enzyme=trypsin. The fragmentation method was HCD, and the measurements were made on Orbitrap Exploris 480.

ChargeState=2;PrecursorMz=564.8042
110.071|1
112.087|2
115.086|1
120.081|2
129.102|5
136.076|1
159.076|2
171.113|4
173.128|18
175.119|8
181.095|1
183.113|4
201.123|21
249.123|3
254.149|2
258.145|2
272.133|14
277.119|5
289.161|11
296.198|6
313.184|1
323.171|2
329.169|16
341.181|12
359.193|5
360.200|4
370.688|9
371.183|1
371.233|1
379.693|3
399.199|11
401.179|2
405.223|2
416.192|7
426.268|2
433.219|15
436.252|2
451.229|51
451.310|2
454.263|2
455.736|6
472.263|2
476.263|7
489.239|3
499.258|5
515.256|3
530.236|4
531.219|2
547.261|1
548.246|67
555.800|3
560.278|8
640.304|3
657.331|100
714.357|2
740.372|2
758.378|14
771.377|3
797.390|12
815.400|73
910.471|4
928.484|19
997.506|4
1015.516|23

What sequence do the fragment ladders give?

The 2+ precursor ion, m/z 564.8042, has neutral mass 1127.594 Da.

Start at 19.018 (water plus a proton) and follow the y series from the C-terminus:
y1 175.119: +156.101 = R
y3 360.200: +185.081 = a gap that may be A + N, or G + Q (this step gives no order)
y4 489.239: +129.039 = E
y5 560.278: +71.039 = A
y6 657.331: +97.053 = P
y7 758.378: +101.047 = T
y8 815.400: +57.022 = G
y9 928.484: +113.084 = L/I
y10 1015.516: +87.032 = S
From the final y ion to the whole peptide (MH+): 113.09 = L/I

b ions: N-terminus first, starting mass one proton (1.007):
b2 201.123: +200.116 = a gap that may be L/I + S, or T + V (this step gives no order)
b4 371.233: +170.110 = a gap that may be A + V, or G + L/I (this step gives no order)

So far the sequence reads LSLGTPAE[185.081]R, with masses in place of the unread parts. Mass does not tell L from I, so L stands for either.

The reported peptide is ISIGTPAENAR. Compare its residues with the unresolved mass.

The gap of 185.081 is NA, calculated 185.080.
Peptide mass: 1127.593 Da (calculated).

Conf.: secure, 98%
Peak identities: y6 at 657.331; y8 at 815.400; y10 at 1015.516; b2 at 201.123; y9 at 928.484; a2 at 173.128; y6++ at 329.169; y5-NH3++ at 272.133; y7 at 758.378; y8-H2O at 797.390; y8-H2O++ at 399.199; y7-H2O++ at 370.688; y5 at 560.278; y1 at 175.119; y9-H2O++ at 455.736; b3-H2O at 296.198; internal-SIGT at 359.193; y10-H2O++ at 499.258; y9-H2O at 910.471; y10-H2O at 997.506; internal-IG at 171.113; y3 at 360.200; b2-H2O at 183.113; y6-NH3 at 640.304; y7++ at 379.693; parent-H2O++ at 555.800; y4 at 489.239; b5-H2O at 454.263; R-NH3 immonium at 112.087; internal-SIG at 258.145; y7-H2O at 740.372; internal-GT at 159.076; y7-NH3++ at 371.183; b4 at 371.233